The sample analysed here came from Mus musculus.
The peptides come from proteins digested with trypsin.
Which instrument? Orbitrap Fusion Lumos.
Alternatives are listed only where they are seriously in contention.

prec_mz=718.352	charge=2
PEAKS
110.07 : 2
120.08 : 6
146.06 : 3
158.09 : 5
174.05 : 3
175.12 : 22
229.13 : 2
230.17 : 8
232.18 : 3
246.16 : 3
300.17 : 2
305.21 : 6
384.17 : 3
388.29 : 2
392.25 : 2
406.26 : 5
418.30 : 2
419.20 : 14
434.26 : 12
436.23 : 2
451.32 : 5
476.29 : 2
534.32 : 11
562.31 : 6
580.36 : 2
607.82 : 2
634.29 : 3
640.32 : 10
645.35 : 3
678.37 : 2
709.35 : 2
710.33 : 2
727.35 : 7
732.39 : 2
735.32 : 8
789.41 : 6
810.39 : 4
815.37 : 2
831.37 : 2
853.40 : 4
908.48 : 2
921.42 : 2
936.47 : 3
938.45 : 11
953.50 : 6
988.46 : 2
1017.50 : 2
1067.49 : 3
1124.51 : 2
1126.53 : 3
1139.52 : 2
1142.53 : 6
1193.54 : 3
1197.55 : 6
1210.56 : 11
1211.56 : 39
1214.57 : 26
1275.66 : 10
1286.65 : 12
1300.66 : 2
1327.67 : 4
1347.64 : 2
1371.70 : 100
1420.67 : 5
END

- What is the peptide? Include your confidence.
  [+304.2071]-EQM[+15.9949]SGFW[+3.9949]AR (confidence 0.90)

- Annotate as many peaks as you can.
  y1 (175.12) | y2 (246.16) | y3 (436.23) | y5 (640.32) | y6 (727.35) | b1 (434.26) | b2 (562.31) | b3 (709.35) | b5 (853.40) | y1-NH3 (158.09) | y2-NH3 (229.13) | y3-NH3 (419.20) | y6-NH3 (710.33) | y7-CH4SO (810.39) | y8-CH4SO (938.45) | b3-CH4SO (645.35) | b4-CH4SO (732.39) | b5-CH4SO (789.41) | b6-CH4SO (936.47) | a1 (406.26) | a2 (534.32) | immonium F (120.08) | intact tag (305.21)

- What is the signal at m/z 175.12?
  The identity of the m/z 175.12 peak is y1: the last residue (R), charge 1+.

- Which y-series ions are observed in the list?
  y1, y2, y3, y5 and y6.

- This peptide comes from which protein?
  Laminin subunit beta-3 (Lamb3, Q61087), residues 1030 to 1038.

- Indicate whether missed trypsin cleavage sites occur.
  None present.